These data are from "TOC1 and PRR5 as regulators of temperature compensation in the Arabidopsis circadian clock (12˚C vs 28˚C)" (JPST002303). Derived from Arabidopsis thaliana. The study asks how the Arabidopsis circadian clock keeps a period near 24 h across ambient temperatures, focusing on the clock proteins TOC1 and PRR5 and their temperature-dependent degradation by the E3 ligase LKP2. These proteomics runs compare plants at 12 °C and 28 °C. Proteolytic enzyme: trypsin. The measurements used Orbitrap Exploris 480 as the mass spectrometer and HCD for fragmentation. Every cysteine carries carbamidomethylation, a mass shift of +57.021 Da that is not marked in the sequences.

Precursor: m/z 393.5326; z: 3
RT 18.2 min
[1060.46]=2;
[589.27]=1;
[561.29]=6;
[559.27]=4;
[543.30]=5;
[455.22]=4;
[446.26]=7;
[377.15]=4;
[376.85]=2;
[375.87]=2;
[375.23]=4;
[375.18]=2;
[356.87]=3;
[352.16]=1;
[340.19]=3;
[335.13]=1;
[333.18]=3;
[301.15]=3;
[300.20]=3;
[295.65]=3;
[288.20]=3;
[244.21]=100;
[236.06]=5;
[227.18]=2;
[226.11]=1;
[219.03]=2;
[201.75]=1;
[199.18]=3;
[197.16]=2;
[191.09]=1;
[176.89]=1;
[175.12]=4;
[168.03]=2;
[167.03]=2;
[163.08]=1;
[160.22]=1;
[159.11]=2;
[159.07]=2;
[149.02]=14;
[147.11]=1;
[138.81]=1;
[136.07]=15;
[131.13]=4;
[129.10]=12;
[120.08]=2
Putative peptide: GKDPGYDASLR, 0.99
Molecular formula: C50H79N15O18
Calculated mass: 1177.5728 Da
Mass error: +2.7 ppm
Backbone bonds with an ion: 7 of 10
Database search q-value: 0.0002
Neutral mass: 1177.576 Da
Order taken from the database: G1-D3, P4-G5
Labelled peaks: 136.07 immonium Y; 175.12 y1; 191.09 b4-NH3^2+; 288.20 y2; 301.15 b3; 375.23 y3; 446.26 y4; 455.22 b5; 561.29 y5